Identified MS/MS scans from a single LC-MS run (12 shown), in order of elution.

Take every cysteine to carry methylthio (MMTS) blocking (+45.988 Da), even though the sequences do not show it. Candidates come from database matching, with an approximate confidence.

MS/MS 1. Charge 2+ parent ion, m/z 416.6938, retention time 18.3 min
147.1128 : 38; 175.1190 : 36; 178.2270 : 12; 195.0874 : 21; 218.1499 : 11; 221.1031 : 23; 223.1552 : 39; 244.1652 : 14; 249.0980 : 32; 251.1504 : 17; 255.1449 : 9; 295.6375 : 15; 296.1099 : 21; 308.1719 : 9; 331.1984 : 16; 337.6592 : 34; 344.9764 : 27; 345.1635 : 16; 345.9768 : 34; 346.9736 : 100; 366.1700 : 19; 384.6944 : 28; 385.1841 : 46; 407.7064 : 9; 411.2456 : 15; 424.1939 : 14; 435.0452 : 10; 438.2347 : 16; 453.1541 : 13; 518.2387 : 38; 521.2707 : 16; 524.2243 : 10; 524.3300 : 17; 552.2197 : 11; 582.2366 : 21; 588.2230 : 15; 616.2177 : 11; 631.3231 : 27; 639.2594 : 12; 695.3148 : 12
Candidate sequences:
#1 TGHQICK (confidence 90%)
Calculated mass: 831.3731 Da; Intensity explained: 14%; Backbone bonds with an ion: 5 of 6; Order taken from the database: H3-Q4
What each peak is: 147.1128 -> y1+, 296.1099 -> y2+, 337.6592 -> y5++, 366.1700 -> y6++, 424.1939 -> b4+

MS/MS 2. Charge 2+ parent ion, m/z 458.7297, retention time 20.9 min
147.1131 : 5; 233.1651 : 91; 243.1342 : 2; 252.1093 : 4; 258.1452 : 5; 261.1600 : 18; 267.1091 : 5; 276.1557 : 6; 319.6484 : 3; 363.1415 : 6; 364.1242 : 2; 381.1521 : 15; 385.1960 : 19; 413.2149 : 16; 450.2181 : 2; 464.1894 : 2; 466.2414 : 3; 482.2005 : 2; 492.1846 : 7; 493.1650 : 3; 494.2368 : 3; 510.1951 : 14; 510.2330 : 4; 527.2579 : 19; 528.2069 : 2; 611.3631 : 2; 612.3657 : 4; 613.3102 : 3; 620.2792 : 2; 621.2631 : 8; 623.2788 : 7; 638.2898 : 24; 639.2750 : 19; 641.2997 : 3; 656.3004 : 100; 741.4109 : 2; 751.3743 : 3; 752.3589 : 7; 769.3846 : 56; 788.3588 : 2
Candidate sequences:
#1 FLENHEK (confidence 99%)
Calculated mass: 915.4450 Da; Intensity explained: 90%; Backbone bonds with an ion: 6 of 6; Order taken from the database: none
What each peak is: 147.1131 -> y1+, 276.1557 -> y2+, 413.2149 -> y3+, 527.2579 -> y4+, 656.3004 -> y5+, 769.3846 -> y6+, 385.1960 -> y6++, 261.1600 -> b2+, 641.2997 -> b5+, 258.1452 -> y2-H2O+, 510.2330 -> y4-NH3+, 638.2898 -> y5-H2O+, 639.2750 -> y5-NH3+, 319.6484 -> y5-H2O++, 751.3743 -> y6-H2O+, 752.3589 -> y6-NH3+, 233.1651 -> a2+, 613.3102 -> a5+, 450.2181 -> precursor-NH3++, 243.1342 -> int. LE, 252.1093 -> int. NH, 267.1091 -> int. HE, 363.1415 -> int. ENH-H2O, 381.1521 -> int. ENH, 494.2368 -> int. LENH, 510.1951 -> int. ENHE

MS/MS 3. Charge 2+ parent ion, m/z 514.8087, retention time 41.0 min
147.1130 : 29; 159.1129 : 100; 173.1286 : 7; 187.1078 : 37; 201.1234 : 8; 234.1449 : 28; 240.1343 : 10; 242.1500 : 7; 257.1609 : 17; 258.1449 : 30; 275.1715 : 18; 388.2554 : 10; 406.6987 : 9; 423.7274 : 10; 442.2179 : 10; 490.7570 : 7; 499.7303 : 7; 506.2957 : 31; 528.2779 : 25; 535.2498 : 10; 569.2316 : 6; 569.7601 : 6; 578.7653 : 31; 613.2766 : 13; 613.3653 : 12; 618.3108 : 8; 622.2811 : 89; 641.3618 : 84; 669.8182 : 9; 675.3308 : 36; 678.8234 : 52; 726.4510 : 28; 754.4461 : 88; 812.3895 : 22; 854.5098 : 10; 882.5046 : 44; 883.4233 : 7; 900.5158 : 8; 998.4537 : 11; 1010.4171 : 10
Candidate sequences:
#1 REEIIIQK (confidence 95%)
Calculated mass: 1027.6026 Da; Intensity explained: 44%; Backbone bonds with an ion: 4 of 7; Order taken from the database: R1-I4
What each peak is: 147.1130 -> y1+, 275.1715 -> y2+, 388.2554 -> y3+, 528.2779 -> b4+, 641.3618 -> b5+, 754.4461 -> b6+, 882.5046 -> b7+, 257.1609 -> y2-H2O+, 258.1449 -> y2-NH3+, 613.3653 -> a5+, 726.4510 -> a6+, 854.5098 -> a7+, 506.2957 -> precursor-NH3++, 242.1500 -> int. IQ

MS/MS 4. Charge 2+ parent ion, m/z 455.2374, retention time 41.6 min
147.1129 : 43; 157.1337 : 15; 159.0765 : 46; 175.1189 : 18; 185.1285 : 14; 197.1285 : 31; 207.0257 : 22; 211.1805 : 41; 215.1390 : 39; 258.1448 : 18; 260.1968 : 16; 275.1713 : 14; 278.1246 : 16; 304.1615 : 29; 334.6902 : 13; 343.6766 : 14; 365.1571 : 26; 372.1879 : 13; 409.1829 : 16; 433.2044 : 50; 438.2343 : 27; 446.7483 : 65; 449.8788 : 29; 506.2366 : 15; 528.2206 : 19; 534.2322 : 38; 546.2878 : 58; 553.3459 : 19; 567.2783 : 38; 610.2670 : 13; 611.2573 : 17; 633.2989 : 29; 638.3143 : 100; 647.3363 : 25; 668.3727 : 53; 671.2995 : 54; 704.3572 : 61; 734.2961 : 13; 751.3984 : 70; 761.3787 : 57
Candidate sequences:
#1 SALAEYQK (confidence 99%)
Calculated mass: 908.4603 Da; Intensity explained: 28%; Backbone bonds with an ion: 6 of 7; Order taken from the database: S1-A2
What each peak is: 147.1129 -> y1+, 275.1713 -> y2+, 438.2343 -> y3+, 567.2783 -> y4+, 638.3143 -> y5+, 751.3984 -> y6+, 159.0765 -> b2+, 258.1448 -> y2-NH3+
Further peaks fit a co-eluting peptide: CGGTLEER/2 at m/z 455.69, with 175.1189 -> y1+, 207.0257 -> b2+, 304.1615 -> y2+, 433.2044 -> y3+, 546.2878 -> y4+, 647.3363 -> y5+, 704.3572 -> y6+, 761.3787 -> y7+

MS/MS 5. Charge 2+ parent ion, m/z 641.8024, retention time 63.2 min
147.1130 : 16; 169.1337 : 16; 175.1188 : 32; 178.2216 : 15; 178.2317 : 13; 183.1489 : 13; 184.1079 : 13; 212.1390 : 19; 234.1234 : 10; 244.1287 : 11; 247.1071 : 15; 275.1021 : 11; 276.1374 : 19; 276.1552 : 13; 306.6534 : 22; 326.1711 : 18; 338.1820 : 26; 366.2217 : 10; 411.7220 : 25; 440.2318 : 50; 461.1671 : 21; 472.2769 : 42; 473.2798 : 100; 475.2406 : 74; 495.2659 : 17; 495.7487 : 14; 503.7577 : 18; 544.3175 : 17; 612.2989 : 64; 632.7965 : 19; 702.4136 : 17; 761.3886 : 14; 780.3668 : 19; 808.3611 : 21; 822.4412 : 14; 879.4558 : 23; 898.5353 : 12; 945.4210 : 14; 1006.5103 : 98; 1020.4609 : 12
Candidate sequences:
#1 [Gln->pyro-Glu]-QYEGPLHHYR (confidence 99%)
Calculated mass: 1281.5891 Da; Intensity explained: 44%; Backbone bonds with an ion: 7 of 9; Order taken from the database: Q1-Y2, P5-L6
What each peak is: 175.1188 -> y1+, 338.1820 -> y2+, 475.2406 -> y3+, 612.2989 -> y4+, 822.4412 -> y6+, 411.7220 -> y6++, 879.4558 -> y7+, 440.2318 -> y7++, 275.1021 -> b2+, 461.1671 -> b4+, 808.3611 -> b7+, 945.4210 -> b8+, 495.7487 -> y8-H2O++, 247.1071 -> a2+, 780.3668 -> a7+, 632.7965 -> precursor-H2O++

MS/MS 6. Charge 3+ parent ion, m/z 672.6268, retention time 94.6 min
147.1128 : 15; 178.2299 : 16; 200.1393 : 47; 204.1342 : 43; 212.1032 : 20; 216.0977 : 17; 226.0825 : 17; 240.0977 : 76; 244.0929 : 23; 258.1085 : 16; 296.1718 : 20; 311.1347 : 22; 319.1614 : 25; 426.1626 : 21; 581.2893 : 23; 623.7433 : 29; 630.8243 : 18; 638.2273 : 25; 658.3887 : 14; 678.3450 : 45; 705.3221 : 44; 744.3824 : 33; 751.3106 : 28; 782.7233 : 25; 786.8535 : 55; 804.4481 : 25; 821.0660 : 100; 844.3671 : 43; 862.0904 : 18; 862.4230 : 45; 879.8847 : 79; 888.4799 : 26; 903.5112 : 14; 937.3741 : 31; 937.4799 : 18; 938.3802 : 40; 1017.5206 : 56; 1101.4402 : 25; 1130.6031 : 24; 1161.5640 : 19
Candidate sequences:
#1 EQADYCVSHMKPYVDGK (confidence 99%)
Calculated mass: 2014.8587 Da; Intensity explained: 44%; Backbone bonds with an ion: 12 of 16; Order taken from the database: E1-Q2, S8-H9, M10-K11, Y13-V14
What each peak is: 147.1128 -> y1+, 204.1342 -> y2+, 319.1614 -> y3+, 581.2893 -> y5+, 678.3450 -> y6+, 937.4799 -> y8+, 1161.5640 -> y10+, 630.8243 -> y11++, 705.3221 -> y12++, 786.8535 -> y13++, 844.3671 -> y14++, 879.8847 -> y15++, 258.1085 -> b2+, 240.0977 -> b2-H2O+, 311.1347 -> b3-H2O+, 426.1626 -> b4-H2O+

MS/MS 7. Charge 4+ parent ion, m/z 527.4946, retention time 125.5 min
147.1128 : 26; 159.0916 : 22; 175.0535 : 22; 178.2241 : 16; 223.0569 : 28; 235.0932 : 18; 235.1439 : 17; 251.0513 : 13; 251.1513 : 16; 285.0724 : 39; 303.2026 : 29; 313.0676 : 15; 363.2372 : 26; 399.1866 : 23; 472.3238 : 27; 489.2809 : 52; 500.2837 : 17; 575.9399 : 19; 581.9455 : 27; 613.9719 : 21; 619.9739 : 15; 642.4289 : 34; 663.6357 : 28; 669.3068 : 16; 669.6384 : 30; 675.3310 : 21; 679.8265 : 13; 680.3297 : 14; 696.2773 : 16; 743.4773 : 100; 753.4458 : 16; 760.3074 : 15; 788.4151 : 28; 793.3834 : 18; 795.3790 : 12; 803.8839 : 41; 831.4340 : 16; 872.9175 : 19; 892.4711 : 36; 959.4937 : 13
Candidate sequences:
#1 TCIHTFFDHQDQVWGVK (confidence 99%)
Calculated mass: 2105.9452 Da; Intensity explained: 39%; Backbone bonds with an ion: 12 of 16; Order taken from the database: T5-F6, F7-H9, G15-V16
What each peak is: 147.1128 -> y1+, 303.2026 -> y3+, 489.2809 -> y4+, 831.4340 -> y7+, 959.4937 -> y8+, 679.8265 -> y11++, 803.8839 -> y13++, 581.9455 -> y14+++, 669.3068 -> y16+++, 251.0513 -> b2+, 696.2773 -> b11++, 760.3074 -> b12++, 795.3790 -> y13-NH3++, 223.0569 -> a2+, 159.0916 -> immonium W, 669.6384 -> y16+++ isotope, 680.3297 -> y11++ isotope

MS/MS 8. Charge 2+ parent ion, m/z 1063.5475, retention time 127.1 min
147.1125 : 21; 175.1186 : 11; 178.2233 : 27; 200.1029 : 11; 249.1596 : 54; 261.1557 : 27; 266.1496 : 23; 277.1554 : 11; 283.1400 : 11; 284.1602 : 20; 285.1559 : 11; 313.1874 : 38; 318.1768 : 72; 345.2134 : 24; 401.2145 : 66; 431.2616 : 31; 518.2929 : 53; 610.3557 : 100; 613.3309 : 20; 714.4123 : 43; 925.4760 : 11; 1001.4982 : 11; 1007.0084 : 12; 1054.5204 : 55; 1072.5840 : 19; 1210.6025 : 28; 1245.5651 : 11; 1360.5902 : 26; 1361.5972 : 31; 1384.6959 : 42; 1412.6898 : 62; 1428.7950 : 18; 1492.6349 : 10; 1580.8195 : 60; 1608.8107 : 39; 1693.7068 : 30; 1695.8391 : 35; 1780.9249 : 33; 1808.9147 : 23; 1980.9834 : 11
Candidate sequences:
#1 LYYEESLRPNFPVSIGNK (confidence 99%)
Calculated mass: 2125.0844 Da; Intensity explained: 62%; Backbone bonds with an ion: 10 of 17; Order taken from the database: Y3-E5, S6-R8, P9-F11, P12-V13
What each peak is: 147.1125 -> y1+, 261.1557 -> y2+, 318.1768 -> y3+, 431.2616 -> y4+, 518.2929 -> y5+, 714.4123 -> y7+, 1072.5840 -> y10+, 1428.7950 -> y13+, 925.4760 -> y16++, 1007.0084 -> y17++, 277.1554 -> b2+, 1054.5204 -> b8+, 1412.6898 -> b11+, 1608.8107 -> b13+, 1695.8391 -> b14+, 1808.9147 -> b15+, 249.1596 -> a2+, 1384.6959 -> a11+, 1580.8195 -> a13+, 1780.9249 -> a15+, 266.1496 -> int. PVS-H2O, 284.1602 -> int. PVS, 285.1559 -> int. IGN

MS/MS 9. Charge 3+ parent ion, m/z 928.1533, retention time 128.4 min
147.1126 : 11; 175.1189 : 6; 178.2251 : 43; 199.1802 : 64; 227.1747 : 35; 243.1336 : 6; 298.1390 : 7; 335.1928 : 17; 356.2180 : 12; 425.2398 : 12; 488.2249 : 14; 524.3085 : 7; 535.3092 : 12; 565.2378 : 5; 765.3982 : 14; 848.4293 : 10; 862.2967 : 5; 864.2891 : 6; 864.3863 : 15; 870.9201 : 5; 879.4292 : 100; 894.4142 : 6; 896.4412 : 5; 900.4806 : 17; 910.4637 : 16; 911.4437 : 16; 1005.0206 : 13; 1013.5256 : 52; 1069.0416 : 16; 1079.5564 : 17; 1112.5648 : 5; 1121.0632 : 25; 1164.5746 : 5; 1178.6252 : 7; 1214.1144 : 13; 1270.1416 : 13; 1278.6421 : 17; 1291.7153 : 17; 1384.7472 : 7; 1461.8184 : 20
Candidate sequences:
#1 LIESVSQPSENHGILVSNITESLSTK (confidence 90%)
Calculated mass: 2781.4396 Da; Intensity explained: 57%; Backbone bonds with an ion: 12 of 25; Order taken from the database: S4-V5, S6-Q7, P8-H12, G13-I14, S17-I19, T20-E21, S22-L23, S24-T25
What each peak is: 147.1126 -> y1+, 335.1928 -> y3+, 535.3092 -> y5+, 765.3982 -> y7+, 1079.5564 -> y10+, 1178.6252 -> y11+, 1291.7153 -> y12+, 1461.8184 -> y14+, 1013.5256 -> y19++, 1121.0632 -> y21++, 1214.1144 -> y23++, 1278.6421 -> y24++, 227.1747 -> b2+, 356.2180 -> b3+, 1005.0206 -> y19-NH3++, 1069.0416 -> y20-NH3++, 1112.5648 -> y21-NH3++, 425.2398 -> b4-H2O+, 524.3085 -> b5-H2O+, 199.1802 -> a2+, 243.1336 -> int. IE, 565.2378 -> int. PSENH

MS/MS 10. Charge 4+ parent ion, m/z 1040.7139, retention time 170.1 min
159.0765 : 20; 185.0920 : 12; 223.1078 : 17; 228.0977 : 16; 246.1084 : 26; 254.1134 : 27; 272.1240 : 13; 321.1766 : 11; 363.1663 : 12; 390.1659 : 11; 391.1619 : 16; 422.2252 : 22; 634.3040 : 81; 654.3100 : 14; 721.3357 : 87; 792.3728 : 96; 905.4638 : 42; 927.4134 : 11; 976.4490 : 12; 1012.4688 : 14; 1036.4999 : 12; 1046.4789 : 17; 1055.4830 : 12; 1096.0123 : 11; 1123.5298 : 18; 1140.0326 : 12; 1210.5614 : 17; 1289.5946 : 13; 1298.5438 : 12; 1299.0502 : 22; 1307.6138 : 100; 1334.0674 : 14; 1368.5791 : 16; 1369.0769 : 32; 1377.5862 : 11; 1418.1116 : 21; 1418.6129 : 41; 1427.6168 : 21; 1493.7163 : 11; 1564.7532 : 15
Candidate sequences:
#1 SASYCSPSVPVHFNIQQDCGHFVASVPSSMLASPDTSSK (confidence 90%)
Calculated mass: 4158.8254 Da; Intensity explained: 85%; Backbone bonds with an ion: 15 of 38; Order taken from the database: S1-A2, Y4-V23, P34-D35, S37-K39
What each peak is: 321.1766 -> y3+, 422.2252 -> y4+, 634.3040 -> y6+, 721.3357 -> y7+, 792.3728 -> y8+, 905.4638 -> y9+, 1036.4999 -> y10+, 1123.5298 -> y11+, 1210.5614 -> y12+, 1307.6138 -> y13+, 654.3100 -> y13++, 1493.7163 -> y15+, 1564.7532 -> y16+, 159.0765 -> b2+, 246.1084 -> b3+, 1298.5438 -> b23++, 1334.0674 -> b24++, 1377.5862 -> b25++, 1289.5946 -> y13-H2O+, 228.0977 -> b3-H2O+, 391.1619 -> b4-H2O+, 1368.5791 -> b25-H2O++, 1369.0769 -> b25-NH3++, 1418.1116 -> b26-H2O++, 1418.6129 -> b26-NH3++, 185.0920 -> int. SP, 254.1134 -> int. SPS-H2O, 272.1240 -> int. SPS, 1299.0502 -> b23++ isotope

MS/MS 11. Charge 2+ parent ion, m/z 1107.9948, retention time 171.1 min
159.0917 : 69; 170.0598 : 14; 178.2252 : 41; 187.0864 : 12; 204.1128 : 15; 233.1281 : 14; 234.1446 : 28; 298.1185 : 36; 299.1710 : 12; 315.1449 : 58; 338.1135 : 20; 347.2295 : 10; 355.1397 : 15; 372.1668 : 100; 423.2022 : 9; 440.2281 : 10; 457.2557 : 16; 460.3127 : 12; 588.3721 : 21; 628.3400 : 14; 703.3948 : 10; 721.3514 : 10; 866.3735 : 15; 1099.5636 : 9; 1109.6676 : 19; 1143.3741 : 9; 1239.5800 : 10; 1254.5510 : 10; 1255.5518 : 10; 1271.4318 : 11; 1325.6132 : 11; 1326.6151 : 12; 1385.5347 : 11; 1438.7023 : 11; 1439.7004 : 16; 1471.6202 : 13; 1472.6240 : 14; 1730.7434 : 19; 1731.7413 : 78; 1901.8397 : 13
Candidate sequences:
#1 WQGLPYSECSWEDGALISK (confidence 99%)
Calculated mass: 2213.9762 Da; Intensity explained: 49%; Backbone bonds with an ion: 9 of 18; Order taken from the database: W1-Q2, P5-E8, C9-E12, G14-A15, S18-K19
What each peak is: 234.1446 -> y2+, 347.2295 -> y3+, 460.3127 -> y4+, 588.3721 -> y6+, 703.3948 -> y7+, 1254.5510 -> y11+, 1730.7434 -> y15+, 315.1449 -> b2+, 372.1668 -> b3+, 298.1185 -> b2-NH3+, 355.1397 -> b3-NH3+, 299.1710 -> int. QGL, 159.0917 -> immonium W, 1255.5518 -> y11+ isotope

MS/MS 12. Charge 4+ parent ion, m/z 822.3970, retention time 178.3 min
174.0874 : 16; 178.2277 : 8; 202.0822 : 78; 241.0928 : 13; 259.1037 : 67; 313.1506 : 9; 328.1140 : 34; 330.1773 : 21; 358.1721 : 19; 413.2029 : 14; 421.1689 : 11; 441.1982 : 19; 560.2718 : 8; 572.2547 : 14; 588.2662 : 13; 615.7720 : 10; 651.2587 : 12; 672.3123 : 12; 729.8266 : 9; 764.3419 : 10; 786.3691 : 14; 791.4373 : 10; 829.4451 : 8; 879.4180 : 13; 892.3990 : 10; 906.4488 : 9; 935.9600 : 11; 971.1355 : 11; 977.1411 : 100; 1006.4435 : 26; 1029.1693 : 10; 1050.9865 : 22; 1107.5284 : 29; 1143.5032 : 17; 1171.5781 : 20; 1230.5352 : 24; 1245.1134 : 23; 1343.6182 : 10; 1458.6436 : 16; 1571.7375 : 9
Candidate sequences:
#1 NSGVPDDIFKLDDLSVLDLSHNQLTECPR (confidence 99%)
Calculated mass: 3285.5646 Da; Intensity explained: 91%; Backbone bonds with an ion: 20 of 28; Order taken from the database: N1-S2, P5-D6, D7-I8, S15-V16, T25-E26, C27-R29
What each peak is: 421.1689 -> y3+, 651.2587 -> y5+, 764.3419 -> y6+, 892.3990 -> y7+, 1006.4435 -> y8+, 1143.5032 -> y9+, 572.2547 -> y9++, 1230.5352 -> y10+, 615.7720 -> y10++, 1343.6182 -> y11+, 672.3123 -> y11++, 1458.6436 -> y12+, 729.8266 -> y12++, 1571.7375 -> y13+, 786.3691 -> y13++, 879.4180 -> y15++, 935.9600 -> y16++, 1050.9865 -> y18++, 1107.5284 -> y19++, 1171.5781 -> y20++, 1245.1134 -> y21++, 906.4488 -> y23+++, 977.1411 -> y25+++, 1029.1693 -> y27+++, 202.0822 -> b2+, 259.1037 -> b3+, 358.1721 -> b4+, 241.0928 -> b3-H2O+, 174.0874 -> a2+, 330.1773 -> a4+, 328.1140 -> int. PDD, 441.1982 -> int. PDDI, 588.2662 -> int. PDDIF

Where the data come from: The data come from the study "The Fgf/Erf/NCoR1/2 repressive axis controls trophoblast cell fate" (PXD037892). Sample origin: Mus musculus. The study asks how Fgf/Erk signalling inhibition in mouse trophoblast stem cells turns the repressor Erf into a partner of the NCoR1/2 co-repressor complex to drive differentiation. Flag-tagged Erf or Tbl1x was pulled down from nuclear extracts of PD0325901-treated cells and interactors were identified by mass spectrometry. These two runs are Tbl1x-3xFlag pull-downs after PD treatment. Sample conditions: strain: TSGFP trophoblast stem cell line; material: trophoblast stem cells; genotype: Tbl1x-3xFlag overexpression; treatment: PD0325901; dose: 3 µM; extract: anti-FLAG co-immunoprecipitation of nuclear extract, on-bead digest; method: Orbitrap Fusion Lumos. The protease used was trypsin. Precursors were fragmented using HCD.